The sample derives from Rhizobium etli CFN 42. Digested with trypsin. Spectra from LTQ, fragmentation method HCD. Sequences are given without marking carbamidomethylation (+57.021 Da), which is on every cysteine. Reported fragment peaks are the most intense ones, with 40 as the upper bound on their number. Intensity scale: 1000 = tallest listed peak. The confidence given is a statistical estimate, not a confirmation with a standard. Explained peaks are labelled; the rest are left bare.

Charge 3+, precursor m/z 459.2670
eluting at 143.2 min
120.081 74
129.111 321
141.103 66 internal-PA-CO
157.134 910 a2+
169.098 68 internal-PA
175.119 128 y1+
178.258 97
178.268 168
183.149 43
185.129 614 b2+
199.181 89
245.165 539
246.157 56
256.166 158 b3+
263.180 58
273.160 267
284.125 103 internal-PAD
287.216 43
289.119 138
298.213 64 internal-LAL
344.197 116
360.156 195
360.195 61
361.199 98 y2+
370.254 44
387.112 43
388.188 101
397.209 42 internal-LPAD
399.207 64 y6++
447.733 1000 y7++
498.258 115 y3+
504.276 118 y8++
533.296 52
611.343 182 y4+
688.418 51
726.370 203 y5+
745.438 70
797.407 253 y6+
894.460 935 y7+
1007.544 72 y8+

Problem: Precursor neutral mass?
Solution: In daltons, 1374.779, from (m/z − 1.00728) × 3.

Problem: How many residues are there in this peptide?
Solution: 12 amino acid residues.

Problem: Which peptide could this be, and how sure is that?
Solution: {"ALALLPADLHWR": "confident"}

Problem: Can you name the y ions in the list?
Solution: y1, y2, y3, y4, y5, y6, y7 and y8.

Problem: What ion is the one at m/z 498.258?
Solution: Ion y3+ is the peak at m/z 498.258: the last 3 residues (HWR), charge 1+.